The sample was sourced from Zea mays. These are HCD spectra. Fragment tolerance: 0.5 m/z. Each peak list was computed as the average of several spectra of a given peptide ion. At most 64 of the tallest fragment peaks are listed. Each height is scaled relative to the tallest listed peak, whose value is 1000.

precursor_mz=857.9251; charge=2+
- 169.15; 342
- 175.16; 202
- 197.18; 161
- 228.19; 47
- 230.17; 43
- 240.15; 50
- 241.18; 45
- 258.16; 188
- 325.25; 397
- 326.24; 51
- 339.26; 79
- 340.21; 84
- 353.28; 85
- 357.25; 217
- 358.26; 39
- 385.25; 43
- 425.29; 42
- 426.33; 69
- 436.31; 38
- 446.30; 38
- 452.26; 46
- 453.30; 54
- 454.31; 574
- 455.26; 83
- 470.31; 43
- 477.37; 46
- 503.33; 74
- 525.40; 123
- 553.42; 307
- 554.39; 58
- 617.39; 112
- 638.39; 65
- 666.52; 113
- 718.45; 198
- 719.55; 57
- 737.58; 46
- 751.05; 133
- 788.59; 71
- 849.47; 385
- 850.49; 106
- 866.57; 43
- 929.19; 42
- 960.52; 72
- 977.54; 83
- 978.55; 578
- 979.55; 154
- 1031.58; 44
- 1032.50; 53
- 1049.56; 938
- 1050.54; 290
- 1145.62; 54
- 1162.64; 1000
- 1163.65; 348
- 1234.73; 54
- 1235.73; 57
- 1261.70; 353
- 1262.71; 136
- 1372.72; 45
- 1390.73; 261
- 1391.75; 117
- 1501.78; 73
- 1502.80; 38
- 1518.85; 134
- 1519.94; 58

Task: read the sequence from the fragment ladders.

Precursor: m/z 857.9251; charge: 2+; neutral mass: 1713.836 Da.

y series from the C-terminal end, starting value H2O + H+ (19.018):
y1 175.16: +156.14 = R
y? 446.30: +271.14 = perhaps D + R (order unknown)
y? 503.33: +57.03 = G
y? 617.39: +114.06 = N
y? 718.45: +101.06 = T
y? 849.47: +131.02 = M
y? 978.55: +129.08 = E
y? 1049.56: +71.01 = A
y? 1162.64: +113.08 = L/I
y? 1261.70: +99.06 = V
y? 1390.73: +129.03 = E
y? 1518.85: +128.12 = K/Q
Beyond the last y ion, up to the whole peptide (MH+): 195.99 = perhaps P + V (order unknown)

The b ions, taken from the N-terminus, build up from a proton (1.007):
b2 197.18: +196.17 = perhaps P + V (order unknown)
b3 325.25: +128.07 = K/Q
b4 454.31: +129.06 = E
b5 553.42: +99.11 = V
b6 666.52: +113.10 = L/I
b7 737.58: +71.06 = A
b8 866.57: +128.99 = E

Reading, N- to C-terminus: [gap 196.17](K/Q)EVLAEMTNG[gap 271.14]R (unresolved stretches are given as masses). L is written for L/I.

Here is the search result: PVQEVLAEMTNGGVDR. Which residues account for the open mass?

- PV: calculated 196.121, observed 196.17
- GVD: calculated 271.117, observed 271.14
The peptide's calculated mass is 1713.836 Da.

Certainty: secure
Labelled peaks:
  175.16 y1+
  446.30 y4+
  503.33 y5+
  617.39 y6+
  718.45 y7+
  849.47 y8+
  425.29 y8++
  978.55 y9+
  1049.56 y10+
  1162.64 y11+
  1261.70 y12+
  1390.73 y13+
  1518.85 y14+
  197.18 b2+
  325.25 b3+
  454.31 b4+
  553.42 b5+
  666.52 b6+
  737.58 b7+
  866.57 b8+
  960.52 y9-H2O+
  1031.58 y10-H2O+
  1032.50 y10-NH3+
  1145.62 y11-NH3+
  1372.72 y13-H2O+
  1501.78 y14-NH3+
  751.05 y14-H2O++
  436.31 b4-H2O+
  169.15 a2+
  426.33 a4+
  638.39 a6+
  525.40 a5+ or y10++
  455.26 b4+ isotope
  554.39 b5+ isotope
  850.49 y8+ isotope
  1050.54 y10+ isotope
  1163.65 y11+ isotope
  1262.71 y12+ isotope
  1391.75 y13+ isotope
  1502.80 y14-NH3+ isotope
  1519.94 y14+ isotope